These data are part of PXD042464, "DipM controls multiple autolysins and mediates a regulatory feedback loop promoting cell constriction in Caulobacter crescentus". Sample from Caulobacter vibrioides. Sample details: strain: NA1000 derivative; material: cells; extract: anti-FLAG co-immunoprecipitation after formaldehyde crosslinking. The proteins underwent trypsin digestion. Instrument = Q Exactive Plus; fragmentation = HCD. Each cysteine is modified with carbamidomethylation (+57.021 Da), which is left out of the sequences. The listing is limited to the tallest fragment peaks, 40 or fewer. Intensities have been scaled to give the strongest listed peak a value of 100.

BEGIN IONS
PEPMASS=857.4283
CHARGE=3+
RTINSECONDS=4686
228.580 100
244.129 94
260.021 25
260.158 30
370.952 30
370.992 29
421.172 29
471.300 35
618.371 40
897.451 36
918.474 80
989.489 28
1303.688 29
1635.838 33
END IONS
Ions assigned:
244.129 b3+
421.172 AAYD internal
471.300 y4+
618.371 y5+
897.451 y16++
918.474 y8+
1635.838 y14+
Candidate: TAAYDAAISAWFAEALGQDFPARK (0.90)
Formula: C118H172N30O35
Calculated mass: 2569.2601 Da
Intensity explained: 56%
Backbone bonds with an ion: 6 of 23
Precursor neutral mass: 2569.263 Da
Order not shown by the fragments: T1-A3, Y4-I8, S9-A10, W11-L16, G17-D19, P21-K24